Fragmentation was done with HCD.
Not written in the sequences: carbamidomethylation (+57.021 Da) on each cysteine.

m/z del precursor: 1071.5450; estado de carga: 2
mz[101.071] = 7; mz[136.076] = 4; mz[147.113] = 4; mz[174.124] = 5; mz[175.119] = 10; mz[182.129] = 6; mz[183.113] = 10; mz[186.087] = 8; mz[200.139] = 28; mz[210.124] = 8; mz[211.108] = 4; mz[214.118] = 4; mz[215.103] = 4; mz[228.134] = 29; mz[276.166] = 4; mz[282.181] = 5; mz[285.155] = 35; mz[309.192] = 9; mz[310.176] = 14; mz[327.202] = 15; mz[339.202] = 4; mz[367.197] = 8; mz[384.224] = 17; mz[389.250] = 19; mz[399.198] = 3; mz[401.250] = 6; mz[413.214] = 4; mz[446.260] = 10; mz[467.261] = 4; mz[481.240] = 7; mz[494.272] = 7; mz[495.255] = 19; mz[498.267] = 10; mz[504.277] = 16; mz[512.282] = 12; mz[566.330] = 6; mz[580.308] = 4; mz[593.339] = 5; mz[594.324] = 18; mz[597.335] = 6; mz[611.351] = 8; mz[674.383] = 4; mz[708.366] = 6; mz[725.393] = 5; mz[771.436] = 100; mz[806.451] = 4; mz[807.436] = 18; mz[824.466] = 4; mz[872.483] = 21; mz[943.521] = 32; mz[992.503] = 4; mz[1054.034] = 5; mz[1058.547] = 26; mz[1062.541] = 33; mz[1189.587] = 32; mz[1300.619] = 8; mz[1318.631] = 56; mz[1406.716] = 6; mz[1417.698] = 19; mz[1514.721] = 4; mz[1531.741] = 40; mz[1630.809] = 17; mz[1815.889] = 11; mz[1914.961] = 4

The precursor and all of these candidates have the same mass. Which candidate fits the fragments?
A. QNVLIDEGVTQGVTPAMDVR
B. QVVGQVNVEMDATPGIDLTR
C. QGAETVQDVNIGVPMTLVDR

B
Tally of matched b and y ions: 1 for A, 23 for B and 2 for C.

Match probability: 0.99
Peak assignments: 101.071 -> a1; 175.119 -> y1; 186.087 -> int GQ; 200.139 -> a2; 210.124 -> b2-18; 211.108 -> b2-17; 214.118 -> int VN; 228.134 -> b2; 276.166 -> y2; 285.155 -> int VGQ; 309.192 -> b3-18; 310.176 -> b3-17; 327.202 -> b3; 367.197 -> b4-17; 384.224 -> b4; 389.250 -> y3; 399.198 -> int GQVN; 494.272 -> b5-18; 495.255 -> b5-17; 504.277 -> y4; 512.282 -> b5; 593.339 -> b6-18; 594.324 -> b6-17; 611.351 -> b6; 674.383 -> y6; 708.366 -> b7-17; 725.393 -> b7; 771.436 -> y7; 806.451 -> b8-18; 807.436 -> b8-17; 824.466 -> b8; 872.483 -> y8; 943.521 -> y9; 1058.547 -> y10; 1062.541 -> precursor-18^2; 1189.587 -> y11; 1300.619 -> y12-18; 1318.631 -> y12; 1417.698 -> y13; 1514.721 -> y14-17; 1531.741 -> y14; 1630.809 -> y15; 1815.889 -> y17; 1914.961 -> y18